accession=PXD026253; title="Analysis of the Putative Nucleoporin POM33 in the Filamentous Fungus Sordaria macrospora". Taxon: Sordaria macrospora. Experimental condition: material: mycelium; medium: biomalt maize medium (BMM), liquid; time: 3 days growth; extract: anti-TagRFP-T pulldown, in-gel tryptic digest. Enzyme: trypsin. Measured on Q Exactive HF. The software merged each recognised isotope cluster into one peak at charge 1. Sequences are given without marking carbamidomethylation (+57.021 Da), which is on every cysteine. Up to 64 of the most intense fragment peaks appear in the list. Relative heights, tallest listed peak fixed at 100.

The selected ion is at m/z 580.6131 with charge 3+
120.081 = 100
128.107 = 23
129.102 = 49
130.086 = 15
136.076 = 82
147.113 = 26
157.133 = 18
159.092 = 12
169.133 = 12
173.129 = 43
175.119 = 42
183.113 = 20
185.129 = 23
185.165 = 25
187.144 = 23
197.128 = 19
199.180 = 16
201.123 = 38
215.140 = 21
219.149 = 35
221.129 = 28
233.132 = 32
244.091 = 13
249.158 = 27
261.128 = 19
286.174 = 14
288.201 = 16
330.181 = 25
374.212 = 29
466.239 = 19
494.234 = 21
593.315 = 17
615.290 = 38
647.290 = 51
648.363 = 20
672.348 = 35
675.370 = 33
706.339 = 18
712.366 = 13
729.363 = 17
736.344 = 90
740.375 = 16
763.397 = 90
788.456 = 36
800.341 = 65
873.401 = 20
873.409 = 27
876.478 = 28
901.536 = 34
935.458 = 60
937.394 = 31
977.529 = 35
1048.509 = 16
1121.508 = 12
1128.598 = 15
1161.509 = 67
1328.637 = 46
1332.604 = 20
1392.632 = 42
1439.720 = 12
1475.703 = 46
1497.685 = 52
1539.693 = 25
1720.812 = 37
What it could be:
1. VTFVGDALHPM(ox)AM(ox)YR (confidence 99%)
Modifications: oxidation on M11 and oxidation on M13
Molecular formula: C77H118N20O22S2
Monoisotopic mass: 1738.8171 Da
Precursor mass error: +0.2 ppm
Share of listed intensity explained: 42%
Cleavages seen: 7 of 14
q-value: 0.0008
Neutral mass: 1738.817 Da
Stretches of unproven order: V1-T2, G5-D6, A7-L8, P10-Y14
Annotation:
- F immonium, 120.081
- Y immonium, 136.076
- a2+, 173.129
- y1+, 175.119
- b2-H2O+, 183.113
- b2+, 201.123
- int. GDA, 244.091
- b3-H2O+, 330.181
- y11-CH4SO++, 615.290
- y11++, 647.290
- b7-H2O+, 672.348
- y6-CH4SO+, 736.344
- y6+, 800.341
- y7-CH4SO+, 873.401
- y7+, 937.394
- y9+, 1121.508
- y12-CH4SO+, 1328.637
- y12+, 1392.632
- y13-CH4SO+, 1475.703
- y13+, 1539.693